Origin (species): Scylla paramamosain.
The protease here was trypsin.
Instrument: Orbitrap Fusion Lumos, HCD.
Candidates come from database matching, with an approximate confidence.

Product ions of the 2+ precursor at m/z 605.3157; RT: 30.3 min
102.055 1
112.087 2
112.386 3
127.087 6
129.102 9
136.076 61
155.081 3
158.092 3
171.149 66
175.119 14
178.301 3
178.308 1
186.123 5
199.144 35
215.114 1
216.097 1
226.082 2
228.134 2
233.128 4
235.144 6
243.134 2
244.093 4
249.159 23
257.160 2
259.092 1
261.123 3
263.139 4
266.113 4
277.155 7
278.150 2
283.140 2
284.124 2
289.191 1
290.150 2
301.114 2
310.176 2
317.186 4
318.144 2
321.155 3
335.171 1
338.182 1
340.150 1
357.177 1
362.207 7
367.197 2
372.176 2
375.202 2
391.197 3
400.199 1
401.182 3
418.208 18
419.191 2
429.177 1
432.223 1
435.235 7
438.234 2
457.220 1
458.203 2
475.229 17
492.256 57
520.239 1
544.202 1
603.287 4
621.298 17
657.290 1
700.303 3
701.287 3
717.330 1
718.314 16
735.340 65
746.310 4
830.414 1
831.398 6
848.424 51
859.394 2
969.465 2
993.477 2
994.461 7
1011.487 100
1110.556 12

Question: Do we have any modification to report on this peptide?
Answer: The answer is no.

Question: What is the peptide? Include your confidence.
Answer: VVYLNEGPYR [confident]

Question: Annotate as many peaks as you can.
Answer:
| m/z | ion |
|---|---|
| 102.055 | immonium E |
| 112.087 | immonium R-NH3 |
| 127.087 | internal-GP-CO |
| 136.076 | immonium Y |
| 155.081 | internal-GP |
| 158.092 | y1-NH3 |
| 171.149 | a2 |
| 175.119 | y1 |
| 199.144 | b2 |
| 216.097 | internal-NE-CO |
| 226.082 | internal-NE-H2O |
| 228.134 | internal-LN |
| 233.128 | internal-PY-CO |
| 235.144 | internal-VY-CO |
| 244.093 | internal-NE |
| 249.159 | internal-YL-CO |
| 261.123 | internal-PY |
| 263.139 | internal-VY |
| 266.113 | internal-EGP-H2O |
| 277.155 | internal-YL |
| 284.124 | internal-EGP |
| 301.114 | internal-NEG |
| 318.144 | internal-GPY |
| 321.155 | y2-NH3 |
| 338.182 | y2 |
| 357.177 | internal-LNE |
| 362.207 | b3 |
| 391.197 | internal-YLN |
| 418.208 | y3-NH3 |
| 435.235 | y3 |
| 475.229 | y4-NH3 |
| 492.256 | y4 |
| 520.239 | internal-YLNE |
| 603.287 | y5-H2O |
| 621.298 | y5 |
| 717.330 | y6-H2O |
| 718.314 | y6-NH3 |
| 735.340 | y6 |
| 830.414 | y7-H2O |
| 831.398 | y7-NH3 |
| 848.424 | y7 |
| 993.477 | y8-H2O |
| 994.461 | y8-NH3 |
| 1011.487 | y8 |
| 1110.556 | y9 |

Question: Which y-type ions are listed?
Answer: y1, y2, y3, y4, y5, y6, y7, y8 and y9.

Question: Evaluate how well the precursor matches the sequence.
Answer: Against the calculated m/z of 605.3168, the error is -1.8 ppm.

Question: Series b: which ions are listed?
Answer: b2 and b3.

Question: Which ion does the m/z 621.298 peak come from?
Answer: The ion at m/z 621.298 is y5, corresponding to the last 5 residues (EGPYR), charge 1+.